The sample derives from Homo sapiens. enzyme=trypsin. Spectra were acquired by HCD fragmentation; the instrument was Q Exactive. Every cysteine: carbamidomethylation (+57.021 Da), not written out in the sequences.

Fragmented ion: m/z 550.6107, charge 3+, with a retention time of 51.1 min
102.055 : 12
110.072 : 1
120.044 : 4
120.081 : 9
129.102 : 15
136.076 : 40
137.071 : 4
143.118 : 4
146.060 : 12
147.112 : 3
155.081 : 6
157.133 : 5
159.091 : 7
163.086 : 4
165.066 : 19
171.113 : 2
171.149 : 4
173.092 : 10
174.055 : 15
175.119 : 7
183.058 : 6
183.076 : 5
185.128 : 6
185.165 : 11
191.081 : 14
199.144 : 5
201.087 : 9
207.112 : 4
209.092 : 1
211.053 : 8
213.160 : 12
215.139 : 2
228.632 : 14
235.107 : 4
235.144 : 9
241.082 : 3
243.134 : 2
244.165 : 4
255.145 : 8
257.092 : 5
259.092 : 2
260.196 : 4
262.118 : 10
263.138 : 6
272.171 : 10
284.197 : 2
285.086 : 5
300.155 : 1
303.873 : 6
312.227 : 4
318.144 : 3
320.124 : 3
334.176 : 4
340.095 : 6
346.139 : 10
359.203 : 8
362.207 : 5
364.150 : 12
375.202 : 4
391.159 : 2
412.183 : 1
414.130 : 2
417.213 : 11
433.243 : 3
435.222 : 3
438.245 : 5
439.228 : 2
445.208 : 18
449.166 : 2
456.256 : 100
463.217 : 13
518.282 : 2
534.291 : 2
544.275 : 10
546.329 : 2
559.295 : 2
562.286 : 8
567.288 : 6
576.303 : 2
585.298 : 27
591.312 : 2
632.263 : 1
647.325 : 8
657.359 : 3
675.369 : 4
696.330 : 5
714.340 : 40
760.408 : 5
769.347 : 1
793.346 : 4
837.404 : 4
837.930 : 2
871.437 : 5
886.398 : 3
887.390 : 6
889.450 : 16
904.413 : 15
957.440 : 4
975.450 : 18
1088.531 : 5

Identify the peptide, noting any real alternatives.
1) EAYVVLAW(kyn)EEPSPR [strong, 90%]

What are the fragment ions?
a1 (102.055) | Imm-Y (136.076) | int(LA-CO) (157.133) | Imm-W (159.091) | int(VV-CO) (171.149) | a2 (173.092) | y1 (175.119) | b2-H2O (183.076) | int(LA) (185.128) | int(VL-CO) (185.165) | int(VV) (199.144) | b2 (201.087) | int(AY-CO) (207.112) | int(VL) (213.160) | y4^2 (228.632) | int(AY) (235.107) | int(YV-CO) (235.144) | int(EE-H2O) (241.082) | y2-NH3 (255.145) | int(EE) (259.092) | int(AW(kyn)) (262.118) | int(YV) (263.138) | y2 (272.171) | int(VLA) (284.197) | int(VVL) (312.227) | int(W(kyn)E) (320.124) | int(AYV) (334.176) | b3-H2O (346.139) | y3 (359.203) | int(YVV) (362.207) | b3 (364.150) | int(LAW(kyn)) (375.202) | int(AW(kyn)E) (391.159) | int(AYVV) (433.243) | a4 (435.222) | y4-H2O (438.245) | y4-NH3 (439.228) | b4-H2O (445.208) | int(W(kyn)EE) (449.166) | y4 (456.256) | b4 (463.217) | a5 (534.291) | b5-H2O (544.275) | b5 (562.286) | y5-H2O (567.288) | y5 (585.298) | b6-H2O (657.359) | b6 (675.369) | y6-H2O (696.330) | y6 (714.340) | y7-H2O (886.398) | y7-NH3 (887.390) | y7 (904.413) | y8-H2O (957.440) | y8 (975.450) | y9 (1088.531)

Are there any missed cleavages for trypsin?
Zero missed sites.

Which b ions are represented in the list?
b2, b3, b4, b5 and b6.

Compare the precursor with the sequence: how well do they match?
With a calculated m/z of 550.6105, the error comes to +0.4 ppm.